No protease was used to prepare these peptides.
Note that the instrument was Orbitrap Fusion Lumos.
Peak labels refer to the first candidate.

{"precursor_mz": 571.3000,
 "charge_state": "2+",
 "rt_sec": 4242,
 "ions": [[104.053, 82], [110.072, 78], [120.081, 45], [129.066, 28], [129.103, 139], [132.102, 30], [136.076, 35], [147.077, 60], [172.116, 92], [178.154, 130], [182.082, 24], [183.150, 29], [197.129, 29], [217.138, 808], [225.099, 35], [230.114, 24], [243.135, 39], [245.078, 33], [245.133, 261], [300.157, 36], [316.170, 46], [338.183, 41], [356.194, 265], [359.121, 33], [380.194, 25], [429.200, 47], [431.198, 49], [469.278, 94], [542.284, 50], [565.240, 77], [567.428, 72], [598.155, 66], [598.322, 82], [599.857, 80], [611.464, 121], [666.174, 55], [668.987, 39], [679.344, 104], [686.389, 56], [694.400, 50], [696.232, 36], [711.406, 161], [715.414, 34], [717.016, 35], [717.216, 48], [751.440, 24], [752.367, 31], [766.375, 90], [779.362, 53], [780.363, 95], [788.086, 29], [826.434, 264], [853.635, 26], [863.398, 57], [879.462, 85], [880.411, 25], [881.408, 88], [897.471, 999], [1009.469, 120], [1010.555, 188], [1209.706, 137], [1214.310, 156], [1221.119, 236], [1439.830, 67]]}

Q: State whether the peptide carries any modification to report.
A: Modifications to report: none.

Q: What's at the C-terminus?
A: Leucine or isoleucine [L/I].

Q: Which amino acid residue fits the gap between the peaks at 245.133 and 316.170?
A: For a gap of 71.037, the match is alanine (A), with residue mass 71.037.

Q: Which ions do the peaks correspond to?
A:
* 132.102 = y1 +I
* 356.194 = y3 +HS
* 469.278 = y4 +I
* 598.322 = y5 +E
* 711.406 = y6 +I
* 826.434 = y7 +D
* 897.471 = y8 +A
* 1010.555 = y9 +L
* 245.133 = b2 +ML
* 316.170 = b3 +A
* 431.198 = b4 +D
* 338.183 = y3-H2O
* 879.462 = y8-H2O
* 217.138 = a2
* 225.099 = HS internal
* 243.135 = IE internal
* 300.157 = LAD internal
* 380.194 = EIH internal
* 429.200 = ADIE internal
* 104.053 = imm M
* 110.072 = imm H

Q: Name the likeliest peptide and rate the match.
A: {"MLADIEIHSI": "confident"}

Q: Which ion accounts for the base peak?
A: It is y8 at m/z 897.471: the last 8 residues (ADIEIHSI), charge 1+.

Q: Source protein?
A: Phosphorylase b kinase regulatory subunit alpha, skeletal muscle isoform (PHKA1, P46020), residues 1136 to 1145.